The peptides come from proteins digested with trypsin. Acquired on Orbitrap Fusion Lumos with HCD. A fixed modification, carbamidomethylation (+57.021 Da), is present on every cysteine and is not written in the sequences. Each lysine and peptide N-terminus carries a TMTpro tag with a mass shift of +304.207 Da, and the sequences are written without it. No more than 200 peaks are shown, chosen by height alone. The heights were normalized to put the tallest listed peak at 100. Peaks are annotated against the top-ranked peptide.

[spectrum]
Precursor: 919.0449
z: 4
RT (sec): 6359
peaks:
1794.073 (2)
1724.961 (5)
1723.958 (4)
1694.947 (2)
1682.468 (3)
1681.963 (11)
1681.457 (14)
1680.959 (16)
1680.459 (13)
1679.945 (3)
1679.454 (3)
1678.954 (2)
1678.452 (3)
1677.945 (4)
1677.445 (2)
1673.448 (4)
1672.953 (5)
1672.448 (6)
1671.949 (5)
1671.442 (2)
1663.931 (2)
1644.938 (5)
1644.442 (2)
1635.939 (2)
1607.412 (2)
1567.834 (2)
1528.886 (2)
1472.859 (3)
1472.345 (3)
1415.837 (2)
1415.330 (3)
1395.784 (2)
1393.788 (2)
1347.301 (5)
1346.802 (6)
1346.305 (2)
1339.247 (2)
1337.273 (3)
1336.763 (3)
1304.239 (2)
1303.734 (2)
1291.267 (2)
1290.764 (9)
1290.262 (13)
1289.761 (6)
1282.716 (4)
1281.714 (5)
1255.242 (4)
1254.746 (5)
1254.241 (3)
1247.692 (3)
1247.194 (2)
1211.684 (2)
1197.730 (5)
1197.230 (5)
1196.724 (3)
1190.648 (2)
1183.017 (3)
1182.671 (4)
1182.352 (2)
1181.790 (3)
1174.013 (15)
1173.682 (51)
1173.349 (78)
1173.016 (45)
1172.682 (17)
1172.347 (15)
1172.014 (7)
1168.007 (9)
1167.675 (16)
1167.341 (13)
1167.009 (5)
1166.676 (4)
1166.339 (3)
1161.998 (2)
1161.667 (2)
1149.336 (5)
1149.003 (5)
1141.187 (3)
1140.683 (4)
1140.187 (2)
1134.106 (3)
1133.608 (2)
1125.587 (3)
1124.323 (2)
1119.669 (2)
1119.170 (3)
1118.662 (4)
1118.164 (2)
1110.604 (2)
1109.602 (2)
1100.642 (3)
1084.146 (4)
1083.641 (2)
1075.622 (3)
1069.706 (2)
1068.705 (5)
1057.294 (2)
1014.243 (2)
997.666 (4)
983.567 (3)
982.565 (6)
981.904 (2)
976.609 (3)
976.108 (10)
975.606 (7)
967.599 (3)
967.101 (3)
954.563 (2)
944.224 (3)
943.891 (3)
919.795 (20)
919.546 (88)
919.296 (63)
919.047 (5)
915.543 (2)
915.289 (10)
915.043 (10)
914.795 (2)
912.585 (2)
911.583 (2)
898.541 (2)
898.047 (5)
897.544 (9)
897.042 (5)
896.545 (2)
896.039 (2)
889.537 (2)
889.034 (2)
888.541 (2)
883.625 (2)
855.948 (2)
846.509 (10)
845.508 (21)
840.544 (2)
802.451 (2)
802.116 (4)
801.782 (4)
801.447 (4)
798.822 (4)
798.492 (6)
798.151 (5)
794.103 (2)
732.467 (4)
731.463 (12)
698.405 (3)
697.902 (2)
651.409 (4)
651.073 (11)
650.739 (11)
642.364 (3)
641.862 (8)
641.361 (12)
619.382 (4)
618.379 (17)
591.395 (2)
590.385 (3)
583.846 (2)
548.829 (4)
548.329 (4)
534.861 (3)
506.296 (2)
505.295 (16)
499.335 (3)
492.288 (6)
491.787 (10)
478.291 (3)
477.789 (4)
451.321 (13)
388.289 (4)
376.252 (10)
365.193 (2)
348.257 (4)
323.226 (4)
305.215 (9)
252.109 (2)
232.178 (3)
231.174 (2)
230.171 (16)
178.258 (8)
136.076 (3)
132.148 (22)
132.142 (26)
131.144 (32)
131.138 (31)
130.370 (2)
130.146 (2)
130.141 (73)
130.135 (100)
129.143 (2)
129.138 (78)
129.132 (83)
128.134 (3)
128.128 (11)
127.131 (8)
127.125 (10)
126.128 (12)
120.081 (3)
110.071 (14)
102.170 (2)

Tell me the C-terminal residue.
Lysine, i.e. K.

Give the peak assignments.
451.32 [y1], 883.63 [y2], 997.67 [y3], 499.34 [y3++], 1068.71 [y4], 534.86 [y4++], 1181.79 [y5], 911.58 [y10++], 975.61 [y11++], 650.74 [y11+++], 1083.64 [y13++], 1140.19 [y14++], 1196.72 [y15++], 798.15 [y15+++], 1254.24 [y16++], 1289.76 [y17++], 1346.31 [y18++], 376.25 [b1], 505.30 [b2], 618.38 [b3], 731.46 [b4], 845.51 [b5], 982.57 [b6], 491.79 [b6++], 548.33 [b7++], 583.85 [b8++], 1281.71 [b9], 641.36 [b9++], 697.90 [b10++], 1723.96 [b13], 1133.61 [b17++], 1395.78 [b22++], 967.10 [y11-NH3++], 348.26 [a1], 590.39 [a3], 914.80 [precursor-NH3++++], 919.05 [precursor++++], 252.11 [internal-NH], 365.19 [internal-INH], 110.07 [H immonium], 305.22 [whole tag], 126.13 [reporter ion], 127.13 [reporter ion], 127.13 [reporter ion], 128.13 [reporter ion], 128.13 [reporter ion], 129.13 [reporter ion], 129.14 [reporter ion], 129.14 [reporter ion], 130.14 [reporter ion], 130.14 [reporter ion], 130.15 [reporter ion], 131.14 [reporter ion], 131.14 [reporter ion], 132.14 [reporter ion], 132.15 [reporter ion], 492.29 [b6++ iso1], 506.30 [b2 iso1], 548.83 [b7++ iso1], 619.38 [b3 iso1], 641.86 [b9++ iso1], 642.36 [b9++ iso2], 651.07 [y11+++ iso1], 651.41 [y11+++ iso2], 698.41 [b10++ iso1], 732.47 [b4 iso1], 798.49 [y15+++ iso1], 798.82 [y15+++ iso2], 846.51 [b5 iso1], 967.60 [y11-NH3++ iso1], 976.11 [y11++ iso1], 976.61 [y11++ iso2], 983.57 [b6 iso1], 1069.71 [y4 iso1], 1084.15 [y13++ iso1], 1134.11 [b17++ iso1], 1140.68 [y14++ iso1], 1141.19 [y14++ iso2], 1197.23 [y15++ iso1], 1197.73 [y15++ iso2], 1254.75 [y16++ iso1], 1255.24 [y16++ iso2], 1282.72 [b9 iso1], 1290.26 [y17++ iso1], 1290.76 [y17++ iso2], 1291.27 [y17++ iso3], 1346.80 [y18++ iso1], 1347.30 [y18++ iso2], 1724.96 [b13 iso1]

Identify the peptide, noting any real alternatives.
AEIINHLADLLTDQREEILLANKK
ID confidence: 99%